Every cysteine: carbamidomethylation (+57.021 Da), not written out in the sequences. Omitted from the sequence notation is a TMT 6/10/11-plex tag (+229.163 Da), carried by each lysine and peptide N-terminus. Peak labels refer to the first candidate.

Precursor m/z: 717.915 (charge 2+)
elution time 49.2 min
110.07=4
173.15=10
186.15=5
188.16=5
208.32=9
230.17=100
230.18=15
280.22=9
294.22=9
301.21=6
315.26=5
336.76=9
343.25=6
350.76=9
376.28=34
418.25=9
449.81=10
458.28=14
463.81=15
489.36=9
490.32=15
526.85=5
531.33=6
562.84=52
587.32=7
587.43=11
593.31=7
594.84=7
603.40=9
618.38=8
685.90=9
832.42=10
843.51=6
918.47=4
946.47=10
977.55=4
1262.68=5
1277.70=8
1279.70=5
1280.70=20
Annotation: 230.17 (whole tag) | 315.26 (a1) | 343.25 (b1) | 376.28 (y1) | 458.28 (b2) | 489.36 (y2) | 587.32 (b3) | 918.47 (a7) | 946.47 (b7) | 977.55 (y7)
Possible sequences:
1. LDETGNSLK (confidence 0.95)
Formula: C56[13C]8H109N13[15N]2O21 | Monoisotopic mass: 1433.8132 Da | Backbone bonds with an ion: 5 of 8 | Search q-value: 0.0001 | Source protein: DNA topoisomerase 2-alpha (TOP2A, P11388) | Organism: Homo sapiens | Observed mass: 1433.815 Da | Residues whose order the peaks leave open: T4-S7

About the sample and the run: Taxon: Homo sapiens. Conditions of this sample: run type: fraction series; material: cells; fraction: 3. Enzyme: trypsin. Instrument = Q Exactive HF; fragmentation = HCD.